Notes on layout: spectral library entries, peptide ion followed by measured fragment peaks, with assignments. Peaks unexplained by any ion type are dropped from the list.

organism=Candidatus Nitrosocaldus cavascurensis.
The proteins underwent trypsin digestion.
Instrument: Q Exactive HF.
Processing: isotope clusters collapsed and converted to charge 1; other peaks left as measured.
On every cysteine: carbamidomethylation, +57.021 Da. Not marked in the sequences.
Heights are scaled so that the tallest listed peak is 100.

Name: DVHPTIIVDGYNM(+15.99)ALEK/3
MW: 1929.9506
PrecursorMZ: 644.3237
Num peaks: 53
136.076 36 Y immonium
147.113 10 y1
187.108 3 a2
193.097 8 internal GY-CO
199.108 2 internal PT
215.102 9 b2
221.092 2 internal GY
235.119 5 internal HP
258.144 9 y2-H2O
262.085 6 internal NM(+15.99)
272.124 3 internal VDG
276.155 9 y2
278.113 2 internal YN
294.180 3 internal PTI-H2O
312.191 4 internal PTI
328.186 2 internal IVD
333.122 6 internal NM(+15.99)A
334.150 7 b3-H2O
352.161 49 b3
361.181 3 y6++
389.240 10 y3
425.276 3 internal PTII
446.206 3 internal NM(+15.99)AL
449.214 2 b4
460.276 14 y4
532.250 9 b5-H2O
543.313 7 y5-CH4SO
550.262 16 b5
607.312 13 y5
635.349 14 a6
639.372 4 internal PTIIVD
657.356 19 y6-CH4SO
663.346 87 b6
704.329 3 y6-NH3
721.354 46 y6
748.435 9 a7
758.418 6 b7-H2O
776.429 100 b7
820.419 5 y7-CH4SO
875.499 11 b8
877.438 18 y8-CH4SO
884.417 15 y7
941.439 26 y8
990.525 6 b9
992.468 26 y9-CH4SO
1038.461 5 y9-H2O
1039.449 4 y9-NH3
1047.546 15 b10
1056.466 41 y9
1091.535 7 y10-CH4SO
1137.522 5 y10-H2O
1155.533 8 y10
1471.684 4 b13
Estimated confidence: confident, 99%